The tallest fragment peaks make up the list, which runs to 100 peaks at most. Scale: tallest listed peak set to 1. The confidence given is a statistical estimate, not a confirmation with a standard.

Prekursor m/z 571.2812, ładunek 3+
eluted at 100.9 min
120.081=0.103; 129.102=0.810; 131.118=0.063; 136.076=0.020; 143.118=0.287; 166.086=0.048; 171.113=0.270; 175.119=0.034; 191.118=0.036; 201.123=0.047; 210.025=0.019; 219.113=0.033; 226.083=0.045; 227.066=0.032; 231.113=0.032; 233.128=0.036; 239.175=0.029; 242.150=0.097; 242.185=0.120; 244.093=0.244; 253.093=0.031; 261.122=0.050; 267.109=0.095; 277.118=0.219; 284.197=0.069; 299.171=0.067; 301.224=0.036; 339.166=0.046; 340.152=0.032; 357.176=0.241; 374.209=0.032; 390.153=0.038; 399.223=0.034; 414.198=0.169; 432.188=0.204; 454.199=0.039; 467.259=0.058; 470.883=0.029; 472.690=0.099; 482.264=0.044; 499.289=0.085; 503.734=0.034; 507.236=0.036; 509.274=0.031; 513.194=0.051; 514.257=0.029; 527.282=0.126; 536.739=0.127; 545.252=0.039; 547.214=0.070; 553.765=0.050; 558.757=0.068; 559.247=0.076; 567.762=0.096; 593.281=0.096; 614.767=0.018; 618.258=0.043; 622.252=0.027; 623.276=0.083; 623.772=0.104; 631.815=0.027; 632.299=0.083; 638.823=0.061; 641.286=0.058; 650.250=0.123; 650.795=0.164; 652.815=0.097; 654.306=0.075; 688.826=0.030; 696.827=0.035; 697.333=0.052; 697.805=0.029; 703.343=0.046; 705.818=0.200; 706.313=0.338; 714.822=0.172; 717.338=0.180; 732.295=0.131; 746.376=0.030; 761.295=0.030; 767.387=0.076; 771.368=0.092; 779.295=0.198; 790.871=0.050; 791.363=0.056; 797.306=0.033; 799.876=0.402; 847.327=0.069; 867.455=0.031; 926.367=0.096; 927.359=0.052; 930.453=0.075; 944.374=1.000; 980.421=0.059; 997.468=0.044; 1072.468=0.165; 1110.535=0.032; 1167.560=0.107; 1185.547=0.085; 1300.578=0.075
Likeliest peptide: LGIQDLKPDNADHEF 0.99
Calculated mass: 1710.8213 Da; Precursor mass error: +0.3 ppm; Matched intensity: 62%; Backbone bonds with an ion: 12 of 14; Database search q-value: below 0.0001; Protein match: Insulin-cleaving metalloproteinase outer membrane protein (icmP, Q9HW32); Residues: 432-446; Taxon: Pseudomonas aeruginosa; Measured neutral mass: 1710.822 Da; Order taken from the database: N10-A11, H13-E14
Identified fragments: 166.086 (y1) | 432.188 (y3) | 547.214 (y4) | 732.295 (y6) | 847.327 (y7) | 944.374 (y8) | 472.690 (y8++) | 1072.468 (y9) | 536.739 (y9++) | 1185.547 (y10) | 593.281 (y10++) | 1300.578 (y11) | 650.795 (y11++) | 714.822 (y12++) | 771.368 (y13++) | 799.876 (y14++) | 171.113 (b2) | 284.197 (b3) | 527.282 (b5) | 277.118 (y2-H2O) | 926.367 (y8-H2O) | 705.818 (y12-H2O++) | 706.313 (y12-NH3++) | 790.871 (y14-H2O++) | 791.363 (y14-NH3++) | 509.274 (b5-H2O) | 482.264 (b9-NH3++) | 143.118 (a2) | 499.289 (a5) | 242.150 (internal IQ) | 242.185 (internal LK) | 244.093 (internal QD) | 253.093 (internal DH) | 267.109 (internal HE) | 299.171 (internal GIQ) | 357.176 (internal IQD) | 414.198 (internal GIQD) | 513.194 (internal PDNAD) | 650.250 (internal PDNADH) | 120.081 (Imm-F)

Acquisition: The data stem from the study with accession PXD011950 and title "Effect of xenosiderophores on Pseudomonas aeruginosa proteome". The origin of the sample is Pseudomonas aeruginosa PAO1. Conditions of this sample: strain: PAO1; material: cell lysate; medium: iron-starvation medium. The peptides come from proteins digested with trypsin. MS instrument: Q Exactive.